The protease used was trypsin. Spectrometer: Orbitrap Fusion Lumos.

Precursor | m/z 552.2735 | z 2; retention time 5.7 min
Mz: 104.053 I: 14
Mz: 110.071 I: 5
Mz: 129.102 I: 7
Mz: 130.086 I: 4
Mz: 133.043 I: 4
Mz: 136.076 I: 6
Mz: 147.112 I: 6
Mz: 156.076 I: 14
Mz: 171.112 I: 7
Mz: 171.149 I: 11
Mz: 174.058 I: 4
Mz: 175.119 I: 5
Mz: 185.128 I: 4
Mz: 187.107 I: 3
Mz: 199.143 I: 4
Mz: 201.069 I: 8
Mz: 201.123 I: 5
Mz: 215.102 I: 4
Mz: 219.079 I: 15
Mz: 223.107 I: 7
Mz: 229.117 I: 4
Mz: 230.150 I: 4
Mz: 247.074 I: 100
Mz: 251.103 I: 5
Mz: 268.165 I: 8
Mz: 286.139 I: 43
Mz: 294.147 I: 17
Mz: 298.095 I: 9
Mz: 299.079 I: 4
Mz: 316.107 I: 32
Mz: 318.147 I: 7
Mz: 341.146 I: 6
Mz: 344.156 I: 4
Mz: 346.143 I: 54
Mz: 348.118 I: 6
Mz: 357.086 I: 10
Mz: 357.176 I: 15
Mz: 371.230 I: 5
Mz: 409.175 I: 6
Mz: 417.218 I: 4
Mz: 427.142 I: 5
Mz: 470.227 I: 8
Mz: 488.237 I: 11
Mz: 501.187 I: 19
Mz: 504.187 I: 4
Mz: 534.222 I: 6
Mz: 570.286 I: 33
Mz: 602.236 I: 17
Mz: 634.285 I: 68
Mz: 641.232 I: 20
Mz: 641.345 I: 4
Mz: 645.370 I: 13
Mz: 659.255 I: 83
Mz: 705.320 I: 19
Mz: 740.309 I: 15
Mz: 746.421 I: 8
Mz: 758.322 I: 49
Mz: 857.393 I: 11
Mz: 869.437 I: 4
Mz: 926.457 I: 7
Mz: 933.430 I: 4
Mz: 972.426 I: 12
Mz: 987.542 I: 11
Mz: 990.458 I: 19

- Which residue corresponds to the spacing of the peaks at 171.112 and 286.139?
  The difference is 115.027, which corresponds to aspartate (D), residue mass 115.027.

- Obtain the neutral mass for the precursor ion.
  1102.532 Da, i.e. (m/z − 1.00728) × 2.

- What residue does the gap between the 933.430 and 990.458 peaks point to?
  It works out to 57.028, which fits glycine (G) (residue mass 57.021).

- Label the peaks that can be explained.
  147.112 [y1], 294.147 [y2], 409.175 [y3], 634.285 [y5], 705.320 [y6], 933.430 [y8], 990.458 [y9], 171.112 [b2], 286.139 [b3], 129.102 [y1-H2O], 130.086 [y1-NH3], 230.150 [y2-CH4SO], 570.286 [y5-CH4SO], 344.156 [y6-H2O++], 869.437 [y8-CH4SO], 926.457 [y9-CH4SO], 341.146 [internal PQD], 357.176 [internal GDLA], 104.053 [immonium M]

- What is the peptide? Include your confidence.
  IGDLAPQDM[Oxidation]K
Chance of being right: 99%
Lower-ranked matches: none found

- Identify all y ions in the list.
  y1, y2, y3, y5, y6, y8 and y9.

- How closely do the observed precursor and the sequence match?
  m/z (calc) = 552.2737; error = -0.4 ppm.

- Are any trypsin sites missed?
  No missed sites.